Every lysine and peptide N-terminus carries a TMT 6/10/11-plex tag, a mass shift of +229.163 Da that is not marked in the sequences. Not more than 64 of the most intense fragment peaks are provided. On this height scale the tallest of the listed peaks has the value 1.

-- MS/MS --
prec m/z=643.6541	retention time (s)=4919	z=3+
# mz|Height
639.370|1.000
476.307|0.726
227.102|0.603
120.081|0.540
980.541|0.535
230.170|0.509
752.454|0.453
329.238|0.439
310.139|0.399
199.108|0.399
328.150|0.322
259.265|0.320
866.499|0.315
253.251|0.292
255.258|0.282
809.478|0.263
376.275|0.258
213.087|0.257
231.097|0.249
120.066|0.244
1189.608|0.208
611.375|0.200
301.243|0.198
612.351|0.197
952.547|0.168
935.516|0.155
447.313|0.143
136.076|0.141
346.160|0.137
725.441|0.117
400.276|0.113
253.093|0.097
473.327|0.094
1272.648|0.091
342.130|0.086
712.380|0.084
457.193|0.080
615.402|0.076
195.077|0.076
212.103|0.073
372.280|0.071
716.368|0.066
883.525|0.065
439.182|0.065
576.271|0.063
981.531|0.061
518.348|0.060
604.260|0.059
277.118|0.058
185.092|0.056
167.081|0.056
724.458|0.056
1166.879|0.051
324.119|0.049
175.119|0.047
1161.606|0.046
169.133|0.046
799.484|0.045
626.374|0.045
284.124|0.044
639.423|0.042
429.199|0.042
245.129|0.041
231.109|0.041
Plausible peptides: {"VFYLGGNPETEFPET": "near certain"}
Monoisotopic mass: 1927.9406 Da
Intensity explained: 66%
Bonds covered: 9 of 14
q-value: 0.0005
Order not shown by the fragments: P8-F12, P13-E14
Identified fragments: 120.066 = y_1 | 120.081 = imm F | 136.076 = imm Y | 199.108 = internal-PE-CO | 212.103 = internal-NP | 227.102 = internal-PE | 230.170 = cleaved tag | 231.097 = y_2-H2O | 245.129 = internal-FP | 277.118 = internal-EF | 301.243 = a_1 | 328.150 = y_3-H2O | 329.238 = b_1 | 346.160 = y_3 | 457.193 = internal-PETE | 476.307 = b_2 | 604.260 = y_5-H2O | 611.375 = a_3 | 639.370 = b_3 | 724.458 = a_4 | 752.454 = b_4 | 809.478 = b_5 | 866.499 = b_6 | 952.547 = a_7 | 980.541 = b_7 | 1189.608 = b_9-NH3

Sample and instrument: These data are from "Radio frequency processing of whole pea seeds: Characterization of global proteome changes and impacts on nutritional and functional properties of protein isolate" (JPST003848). Sample from Lathyrus oleraceus subsp. oleraceus. Experimental condition: material: seed protein isolate. Proteolytic enzyme: trypsin. The mass spectrometer was Q Exactive.